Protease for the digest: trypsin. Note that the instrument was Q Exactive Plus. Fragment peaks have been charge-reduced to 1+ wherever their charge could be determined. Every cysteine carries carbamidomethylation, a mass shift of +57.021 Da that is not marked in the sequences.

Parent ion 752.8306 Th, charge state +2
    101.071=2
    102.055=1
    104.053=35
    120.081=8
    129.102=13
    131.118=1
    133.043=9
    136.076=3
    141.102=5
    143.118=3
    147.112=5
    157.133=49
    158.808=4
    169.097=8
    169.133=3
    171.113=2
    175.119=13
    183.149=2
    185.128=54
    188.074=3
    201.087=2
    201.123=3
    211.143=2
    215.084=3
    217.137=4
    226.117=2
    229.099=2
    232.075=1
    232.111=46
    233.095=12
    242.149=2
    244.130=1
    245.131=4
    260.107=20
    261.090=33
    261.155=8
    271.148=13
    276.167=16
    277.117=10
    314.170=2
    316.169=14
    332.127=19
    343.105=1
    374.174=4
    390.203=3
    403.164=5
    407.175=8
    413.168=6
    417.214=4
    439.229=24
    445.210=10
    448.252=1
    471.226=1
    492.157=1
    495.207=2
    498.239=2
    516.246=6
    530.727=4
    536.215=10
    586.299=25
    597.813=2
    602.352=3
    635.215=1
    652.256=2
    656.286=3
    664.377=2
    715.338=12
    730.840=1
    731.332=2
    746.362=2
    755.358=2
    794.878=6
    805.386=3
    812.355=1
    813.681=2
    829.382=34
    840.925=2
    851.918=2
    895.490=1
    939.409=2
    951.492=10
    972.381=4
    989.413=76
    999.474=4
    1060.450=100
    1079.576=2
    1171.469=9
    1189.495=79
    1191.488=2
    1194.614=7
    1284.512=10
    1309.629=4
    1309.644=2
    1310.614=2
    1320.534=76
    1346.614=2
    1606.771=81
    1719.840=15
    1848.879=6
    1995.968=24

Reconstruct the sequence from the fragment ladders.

The precursor m/z of 752.8306 at charge 2+ translates to a neutral mass of 1503.647 Da.

The y series goes from the C-terminus, and its starting value is water plus a proton (19.018):
y1 175.119: +156.101 = R
y2 276.167: +101.048 = T
y3 439.229: +163.062 = Y
y4 586.299: +147.070 = F
y5 715.338: +129.039 = E
y6 829.382: +114.044 = N
y7 989.413: +160.031 = C(+57.02)
y8 1060.450: +71.037 = A
y9 1189.495: +129.045 = E
y10 1320.534: +131.039 = M
Interval from the last y ion to the full peptide (MH+): 184.12 = a gap consistent with A + L/I

b series | from N-terminus | start H+ (1.007):
b2 185.128: +184.121 = a gap consistent with A + L/I
b3 316.169: +131.041 = M
b4 445.210: +129.041 = E
b5 516.246: +71.036 = A

What the steps support is [184.121]MEACNEFYTR; they leave the rest open.

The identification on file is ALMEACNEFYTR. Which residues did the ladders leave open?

Gap 184.121 -> AL (184.121)
Total: 1503.649 Da calculated, 1503.647 Da from the precursor.

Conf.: 99%
What each peak is: [(102.055, "imm(E)"), (104.053, "imm(M)"), (120.081, "imm(F)"), (133.043, "imm(C(cam))"), (136.076, "imm(Y)"), (157.133, "a2"), (175.119, "y1"), (185.128, "b2"), (201.087, "internal EA"), (217.137, "internal LM-CO"), (232.075, "internal AC"), (233.095, "internal ME-CO"), (245.131, "internal LM"), (261.090, "internal ME"), (276.167, "y2"), (277.117, "internal EF"), (316.169, "b3"), (332.127, "internal MEA"), (374.174, "internal LME"), (417.214, "a4"), (439.229, "y3"), (445.210, "b4"), (492.157, "internal MEAC"), (495.207, "y7++"), (498.239, "b5-H2O"), (516.246, "b5"), (530.727, "y8++"), (586.299, "y4"), (652.256, "y10-NH3++"), (715.338, "y5"), (812.355, "y6-NH3"), (829.382, "y6"), (972.381, "y7-NH3"), (989.413, "y7"), (1060.450, "y8"), (1189.495, "y9"), (1320.534, "y10")]